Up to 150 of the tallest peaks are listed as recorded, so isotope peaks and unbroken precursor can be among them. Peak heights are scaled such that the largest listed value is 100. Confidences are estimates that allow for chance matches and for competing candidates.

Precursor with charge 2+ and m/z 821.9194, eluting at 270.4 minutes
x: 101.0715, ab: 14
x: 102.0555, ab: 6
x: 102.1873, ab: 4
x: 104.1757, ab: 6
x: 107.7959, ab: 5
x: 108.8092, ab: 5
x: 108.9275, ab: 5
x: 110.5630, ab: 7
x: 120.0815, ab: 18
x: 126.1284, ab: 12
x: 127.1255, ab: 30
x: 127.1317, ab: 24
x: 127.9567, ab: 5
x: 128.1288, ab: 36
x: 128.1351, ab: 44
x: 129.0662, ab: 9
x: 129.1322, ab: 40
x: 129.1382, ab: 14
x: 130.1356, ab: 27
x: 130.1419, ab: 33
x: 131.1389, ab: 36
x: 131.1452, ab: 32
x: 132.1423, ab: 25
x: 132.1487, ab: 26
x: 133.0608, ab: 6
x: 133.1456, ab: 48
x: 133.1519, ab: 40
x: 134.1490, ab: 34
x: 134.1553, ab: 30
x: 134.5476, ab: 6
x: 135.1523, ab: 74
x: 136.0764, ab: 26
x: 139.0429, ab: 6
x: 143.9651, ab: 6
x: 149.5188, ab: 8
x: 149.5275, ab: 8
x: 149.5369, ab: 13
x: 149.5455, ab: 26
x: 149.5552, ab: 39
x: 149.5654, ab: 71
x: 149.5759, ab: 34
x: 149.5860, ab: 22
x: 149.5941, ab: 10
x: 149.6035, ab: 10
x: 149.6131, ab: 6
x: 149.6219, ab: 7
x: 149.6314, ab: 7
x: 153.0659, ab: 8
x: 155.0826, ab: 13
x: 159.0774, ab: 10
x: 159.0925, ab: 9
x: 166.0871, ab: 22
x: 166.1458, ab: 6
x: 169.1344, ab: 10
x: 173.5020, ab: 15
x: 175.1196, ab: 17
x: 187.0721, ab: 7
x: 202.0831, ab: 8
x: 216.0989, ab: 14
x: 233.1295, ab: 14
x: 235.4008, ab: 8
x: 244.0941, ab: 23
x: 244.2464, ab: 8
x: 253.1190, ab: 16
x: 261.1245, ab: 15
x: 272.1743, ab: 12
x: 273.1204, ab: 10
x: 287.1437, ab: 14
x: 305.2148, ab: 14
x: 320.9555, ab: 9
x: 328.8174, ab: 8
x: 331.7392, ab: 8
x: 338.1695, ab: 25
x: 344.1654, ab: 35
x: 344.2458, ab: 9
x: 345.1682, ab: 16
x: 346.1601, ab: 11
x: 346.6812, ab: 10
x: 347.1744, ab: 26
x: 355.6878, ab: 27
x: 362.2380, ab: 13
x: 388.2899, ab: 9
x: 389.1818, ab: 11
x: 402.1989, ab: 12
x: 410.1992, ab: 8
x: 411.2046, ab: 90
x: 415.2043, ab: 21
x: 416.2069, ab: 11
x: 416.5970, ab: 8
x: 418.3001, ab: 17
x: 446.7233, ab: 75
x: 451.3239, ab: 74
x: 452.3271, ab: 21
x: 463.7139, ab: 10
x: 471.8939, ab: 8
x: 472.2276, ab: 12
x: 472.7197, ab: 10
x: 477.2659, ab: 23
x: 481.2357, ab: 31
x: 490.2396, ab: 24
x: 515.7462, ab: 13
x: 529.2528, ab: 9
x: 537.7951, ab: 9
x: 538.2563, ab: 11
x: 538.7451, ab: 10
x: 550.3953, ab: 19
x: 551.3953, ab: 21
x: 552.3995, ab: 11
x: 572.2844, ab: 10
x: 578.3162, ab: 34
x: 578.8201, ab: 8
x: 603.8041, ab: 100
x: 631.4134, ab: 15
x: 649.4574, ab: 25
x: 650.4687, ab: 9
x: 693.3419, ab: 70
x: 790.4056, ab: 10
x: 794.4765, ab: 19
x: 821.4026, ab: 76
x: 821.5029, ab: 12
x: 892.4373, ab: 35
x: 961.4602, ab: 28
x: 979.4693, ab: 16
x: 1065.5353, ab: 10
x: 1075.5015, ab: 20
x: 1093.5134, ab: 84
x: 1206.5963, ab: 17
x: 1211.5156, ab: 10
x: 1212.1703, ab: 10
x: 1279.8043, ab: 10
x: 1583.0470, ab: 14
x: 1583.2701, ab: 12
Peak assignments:
166.0871,y1
253.1190,y2
1065.5353,y10
362.2380,b1
477.2659,b2
578.3162,b3
693.3419,b4
892.4373,b6
979.4693,b7
1093.5134,b8
1206.5963,b9
961.4602,b7-H2O
1075.5015,b8-H2O
273.1204,ASN internal
101.0715,imm Q
120.0815,imm F
305.2148,cleaved tag
126.1284,tag reporter
127.1255,tag reporter
127.1317,tag reporter
128.1288,tag reporter
128.1351,tag reporter
129.1322,tag reporter
129.1382,tag reporter
130.1356,tag reporter
130.1419,tag reporter
131.1389,tag reporter
131.1452,tag reporter
132.1423,tag reporter
132.1487,tag reporter
133.1456,tag reporter
133.1519,tag reporter
134.1490,tag reporter
134.1553,tag reporter
135.1523,tag reporter
Top hit: (tmtpro)-GDTDQASNILASF - 99%
PTMs: a TMTpro tag on the N-terminus
Chemical formula: C64[13C]7H112N16[15N]2O26
Monoisotopic mass: 1641.8171 Da
Explained intensity: 39%
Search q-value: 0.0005
Neutral mass: 1641.824 Da
Termini: one end was not made by the enzyme

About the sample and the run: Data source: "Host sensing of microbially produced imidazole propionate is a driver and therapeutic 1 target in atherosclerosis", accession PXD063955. The biological material was derived from Mus musculus. Protease for the digest: trypsin. The measurements used Orbitrap Fusion as the mass spectrometer and HCD for fragmentation.